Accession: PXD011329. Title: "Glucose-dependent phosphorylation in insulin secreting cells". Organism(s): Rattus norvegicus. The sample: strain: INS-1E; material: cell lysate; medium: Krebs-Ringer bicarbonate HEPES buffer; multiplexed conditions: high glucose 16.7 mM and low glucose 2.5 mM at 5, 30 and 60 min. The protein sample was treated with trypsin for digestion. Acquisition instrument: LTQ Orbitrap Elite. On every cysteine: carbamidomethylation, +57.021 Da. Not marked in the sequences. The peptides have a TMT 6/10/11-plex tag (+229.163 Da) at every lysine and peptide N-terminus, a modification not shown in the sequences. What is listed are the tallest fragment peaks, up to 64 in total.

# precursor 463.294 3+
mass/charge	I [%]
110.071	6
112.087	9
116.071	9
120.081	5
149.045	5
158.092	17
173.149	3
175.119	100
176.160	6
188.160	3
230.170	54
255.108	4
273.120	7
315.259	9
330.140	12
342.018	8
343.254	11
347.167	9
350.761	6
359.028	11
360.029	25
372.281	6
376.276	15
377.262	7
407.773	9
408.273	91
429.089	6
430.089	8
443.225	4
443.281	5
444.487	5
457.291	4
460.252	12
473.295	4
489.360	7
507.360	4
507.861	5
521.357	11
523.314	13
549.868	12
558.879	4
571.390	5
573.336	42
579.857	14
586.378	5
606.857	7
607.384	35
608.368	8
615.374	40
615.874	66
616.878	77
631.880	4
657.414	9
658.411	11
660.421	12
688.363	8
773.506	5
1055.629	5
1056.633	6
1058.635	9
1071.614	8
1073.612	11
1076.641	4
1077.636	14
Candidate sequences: {"IKDILGDR": "99%"}
PTMs: only the fixed ones | Molecular formula: C56[13C]8H112N14[15N]2O17 | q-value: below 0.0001 | Protein match: Amine oxidase [flavin-containing] B (Maob, P19643) | Protein positions: 221-228 | Precursor neutral mass: 1386.860 Da
Peak labels:
y1: 175.119
y3: 347.167
y4: 460.252
y5: 573.336
y6: 688.363
y7^2: 523.314
b1: 343.254
b2^2: 350.761
b3^2: 408.273
b5^2: 521.357
b6^2: 549.868
b7^2: 607.384
y1-17: 158.092
y2-17: 273.120
y3-17: 330.140
y4-17: 443.225
a1: 315.259
precursor-18^3: 457.291
int KD: 473.295
int KDI: 586.378
imm. R-17: 112.087
whole tag: 230.170